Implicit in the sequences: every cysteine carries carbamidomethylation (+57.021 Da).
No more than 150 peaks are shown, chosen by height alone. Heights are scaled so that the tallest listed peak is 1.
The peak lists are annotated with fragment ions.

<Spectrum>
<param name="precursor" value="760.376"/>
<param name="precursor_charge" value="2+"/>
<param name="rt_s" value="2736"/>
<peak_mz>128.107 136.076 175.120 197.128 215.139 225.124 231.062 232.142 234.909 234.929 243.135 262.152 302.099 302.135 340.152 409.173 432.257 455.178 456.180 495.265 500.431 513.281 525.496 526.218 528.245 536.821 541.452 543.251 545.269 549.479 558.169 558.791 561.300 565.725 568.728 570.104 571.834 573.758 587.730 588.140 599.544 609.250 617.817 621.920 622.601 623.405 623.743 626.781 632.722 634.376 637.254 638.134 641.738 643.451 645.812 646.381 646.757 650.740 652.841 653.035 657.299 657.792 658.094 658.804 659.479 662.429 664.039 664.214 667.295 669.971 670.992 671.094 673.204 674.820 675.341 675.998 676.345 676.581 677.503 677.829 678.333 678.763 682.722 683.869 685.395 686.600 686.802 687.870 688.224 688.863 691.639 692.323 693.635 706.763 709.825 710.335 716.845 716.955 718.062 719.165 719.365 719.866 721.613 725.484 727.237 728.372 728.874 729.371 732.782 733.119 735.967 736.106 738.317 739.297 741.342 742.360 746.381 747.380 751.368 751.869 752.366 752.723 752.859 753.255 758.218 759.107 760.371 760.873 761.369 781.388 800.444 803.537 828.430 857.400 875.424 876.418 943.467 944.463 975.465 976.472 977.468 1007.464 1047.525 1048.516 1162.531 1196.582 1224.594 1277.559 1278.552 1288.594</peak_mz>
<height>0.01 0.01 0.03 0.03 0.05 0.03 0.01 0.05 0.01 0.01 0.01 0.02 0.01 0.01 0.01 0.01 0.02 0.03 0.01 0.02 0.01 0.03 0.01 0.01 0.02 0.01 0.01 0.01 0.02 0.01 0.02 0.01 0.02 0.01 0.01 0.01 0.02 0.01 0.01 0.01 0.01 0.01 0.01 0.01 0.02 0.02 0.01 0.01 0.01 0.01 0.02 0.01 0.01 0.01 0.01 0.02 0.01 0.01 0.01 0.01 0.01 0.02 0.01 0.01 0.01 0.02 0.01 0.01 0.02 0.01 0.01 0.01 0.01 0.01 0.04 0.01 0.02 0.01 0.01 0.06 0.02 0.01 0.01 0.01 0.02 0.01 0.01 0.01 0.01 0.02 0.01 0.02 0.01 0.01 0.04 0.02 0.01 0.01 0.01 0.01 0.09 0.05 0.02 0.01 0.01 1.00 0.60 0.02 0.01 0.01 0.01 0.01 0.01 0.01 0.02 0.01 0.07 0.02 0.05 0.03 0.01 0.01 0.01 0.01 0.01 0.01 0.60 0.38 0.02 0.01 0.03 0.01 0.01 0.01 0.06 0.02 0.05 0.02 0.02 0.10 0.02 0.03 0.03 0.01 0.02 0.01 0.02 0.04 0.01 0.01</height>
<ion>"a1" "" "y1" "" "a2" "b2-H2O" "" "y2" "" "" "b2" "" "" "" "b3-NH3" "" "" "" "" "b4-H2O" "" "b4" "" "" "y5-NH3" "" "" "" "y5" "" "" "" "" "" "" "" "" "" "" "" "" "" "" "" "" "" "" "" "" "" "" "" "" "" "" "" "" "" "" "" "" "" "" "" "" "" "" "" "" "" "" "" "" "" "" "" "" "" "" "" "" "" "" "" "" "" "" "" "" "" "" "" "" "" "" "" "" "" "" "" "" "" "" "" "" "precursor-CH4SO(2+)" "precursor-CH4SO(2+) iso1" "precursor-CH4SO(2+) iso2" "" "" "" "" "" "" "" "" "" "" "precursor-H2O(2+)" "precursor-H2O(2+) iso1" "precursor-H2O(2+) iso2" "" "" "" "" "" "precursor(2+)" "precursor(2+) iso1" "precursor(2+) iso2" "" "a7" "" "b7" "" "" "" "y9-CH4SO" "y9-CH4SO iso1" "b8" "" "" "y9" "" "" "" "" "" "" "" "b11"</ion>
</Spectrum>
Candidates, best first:
1. [Acetyl]-LSNRPAFM[Oxidation]PSEGR: 0.35

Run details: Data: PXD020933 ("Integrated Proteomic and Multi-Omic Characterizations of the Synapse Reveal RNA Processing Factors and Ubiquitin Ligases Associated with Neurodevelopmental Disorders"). The study covers Homo sapiens and Mus musculus. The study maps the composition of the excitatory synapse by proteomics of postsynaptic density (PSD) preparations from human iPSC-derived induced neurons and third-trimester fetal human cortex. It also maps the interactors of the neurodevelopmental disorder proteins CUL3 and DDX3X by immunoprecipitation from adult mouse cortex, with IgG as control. Sample conditions: material: cortex; genotype: wild type; treatment: immunoprecipitation with anti-CUL3; time: adult; extract: immunoprecipitate. Protease: trypsin. Spectra were acquired by HCD fragmentation; the instrument was Q Exactive.